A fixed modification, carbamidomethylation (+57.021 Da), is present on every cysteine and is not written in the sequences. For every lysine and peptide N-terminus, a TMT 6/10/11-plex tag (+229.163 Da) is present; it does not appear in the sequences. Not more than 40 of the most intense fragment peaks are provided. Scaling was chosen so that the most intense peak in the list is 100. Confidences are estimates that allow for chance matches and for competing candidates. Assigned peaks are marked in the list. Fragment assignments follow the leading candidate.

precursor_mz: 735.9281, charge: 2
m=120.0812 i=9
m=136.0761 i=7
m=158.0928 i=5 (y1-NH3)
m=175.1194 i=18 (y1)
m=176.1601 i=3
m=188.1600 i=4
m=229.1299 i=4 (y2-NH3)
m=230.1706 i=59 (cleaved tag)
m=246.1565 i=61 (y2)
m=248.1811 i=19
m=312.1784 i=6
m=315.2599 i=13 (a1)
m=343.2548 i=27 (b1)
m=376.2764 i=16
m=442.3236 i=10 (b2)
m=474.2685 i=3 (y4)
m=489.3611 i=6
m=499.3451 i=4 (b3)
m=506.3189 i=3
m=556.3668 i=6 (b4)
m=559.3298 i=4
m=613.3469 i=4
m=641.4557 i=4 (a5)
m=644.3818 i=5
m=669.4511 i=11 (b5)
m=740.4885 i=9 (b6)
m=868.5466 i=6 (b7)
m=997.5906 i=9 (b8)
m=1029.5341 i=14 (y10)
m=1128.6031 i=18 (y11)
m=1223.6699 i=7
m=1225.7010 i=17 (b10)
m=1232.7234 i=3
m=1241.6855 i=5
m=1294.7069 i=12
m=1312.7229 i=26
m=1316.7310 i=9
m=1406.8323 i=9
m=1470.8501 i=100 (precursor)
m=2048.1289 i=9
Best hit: LVGGLAQEIDAR
Estimated confidence: 0.99
Next best: -
Modified residues: only the fixed ones
Molecular formula: C61[13C]4H112N17[15N]O20
Theoretical neutral mass: 1469.8405 Da
Mass error: +0.8 ppm
Explained intensity: 70%
Bonds covered: 10 of 11
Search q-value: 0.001
Order not fixed by the main ion series: I9-D10

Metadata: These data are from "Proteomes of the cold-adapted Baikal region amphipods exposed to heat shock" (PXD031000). Sample conditions: organism: Eulimnogammarus verrucosus; material: whole body; mixed conditions: heat shock (24.6 °C, 24 h), control 6 °C before and after exposition, pooled reference. The peptides come from proteins digested with trypsin. The instrument used was Q Exactive. Processing: isotope clusters collapsed and converted to charge 1; other peaks left as measured.